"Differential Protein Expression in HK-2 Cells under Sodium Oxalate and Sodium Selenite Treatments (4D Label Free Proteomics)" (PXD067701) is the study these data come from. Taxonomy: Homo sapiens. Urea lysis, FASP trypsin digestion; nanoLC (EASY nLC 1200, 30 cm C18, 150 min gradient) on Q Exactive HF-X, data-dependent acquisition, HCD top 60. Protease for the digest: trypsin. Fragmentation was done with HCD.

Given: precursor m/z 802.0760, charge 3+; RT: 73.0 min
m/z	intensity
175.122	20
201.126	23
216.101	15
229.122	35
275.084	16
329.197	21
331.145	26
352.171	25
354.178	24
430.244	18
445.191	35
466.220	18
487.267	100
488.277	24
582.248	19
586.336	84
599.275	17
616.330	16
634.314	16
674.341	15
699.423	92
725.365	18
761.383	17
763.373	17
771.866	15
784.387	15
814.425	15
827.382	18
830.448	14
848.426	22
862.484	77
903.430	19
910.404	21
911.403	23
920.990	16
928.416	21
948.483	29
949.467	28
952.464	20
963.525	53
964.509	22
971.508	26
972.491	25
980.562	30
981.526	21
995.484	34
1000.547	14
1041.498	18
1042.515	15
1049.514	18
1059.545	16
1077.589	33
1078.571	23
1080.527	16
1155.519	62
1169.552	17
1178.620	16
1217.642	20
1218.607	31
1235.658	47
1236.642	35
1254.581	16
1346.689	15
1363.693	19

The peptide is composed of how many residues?
It contains 23 residues.

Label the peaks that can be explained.
y1+ +R = 175.122; y3+ +GP = 329.197; y4+ +T = 430.244; y5+ +G = 487.267; y6+ +V = 586.336; y7+ +L = 699.423; y8+ +Y = 862.484; y9+ +T = 963.525; y10+ +N = 1077.589; y11+ +T = 1178.620; y12+ +G = 1235.658; y13+ +Q = 1363.693; b3+ +LGC(+57.02) = 331.145; b4+ +N = 445.191; b6+ +PG = 599.275; b9+ +PMT = 928.416; b10+ +L = 1041.498; b11+ +Q = 1169.552; y10-H2O+ = 1059.545; y12-H2O+ = 1217.642; y12-NH3+ = 1218.607; y13-NH3+ = 1346.689; y19-H2O++ = 971.508; b6-NH3+ = 582.248; b9-H2O+ = 910.404; b9-NH3+ = 911.403; int(TN) = 216.101; int(C(+57.02)N) = 275.084

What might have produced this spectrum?
LGC(+57.02)NPGPMTLQGTNTYLVGTGPR
P(correct): 0.99

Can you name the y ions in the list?
y1, y3, y4, y5, y6, y7, y8, y9, y10, y11, y12 and y13.

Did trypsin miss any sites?
Missed cleavages: none.

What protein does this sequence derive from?
Endoribonuclease LACTB2 (LACTB2, Q53H82), residues 19 to 41.